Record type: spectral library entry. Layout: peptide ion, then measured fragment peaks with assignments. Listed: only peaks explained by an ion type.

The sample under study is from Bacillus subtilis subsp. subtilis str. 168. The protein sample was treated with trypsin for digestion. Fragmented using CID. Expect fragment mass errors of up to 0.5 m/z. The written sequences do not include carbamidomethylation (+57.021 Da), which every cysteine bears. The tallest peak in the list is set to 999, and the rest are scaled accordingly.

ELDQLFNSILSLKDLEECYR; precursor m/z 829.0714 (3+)
468.20 100 b4-H2O+
581.26 179 b5-H2O+
599.22 39 b5+
627.31 43 y4+
656.97 239 y10++
713.65 102 y11++
756.29 57 y5+
813.63 148 y13++
870.71 430 y14++
944.26 999 y15++
984.50 71 y7+
1000.80 422 y16++
1122.31 269 y18++
Certainty: 99%

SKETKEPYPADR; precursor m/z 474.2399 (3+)
216.10 110 b2+
345.23 85 b3+
352.26 98 b6++
359.67 273 y6++ or y9+++
361.28 101 y3+
400.58 81 b7++
445.47 116 y11+++
458.31 999 y4+
459.27 245 y4+ isotope
488.26 73 y8++
539.00 190 y9++
594.52 676 y10-H2O++
603.53 841 y10++
624.06 171 b11++
703.50 99 b6+
704.44 54 b6+ isotope
718.52 303 y6+
719.49 87 y6+ isotope
963.59 89 b8+
Certainty: 99%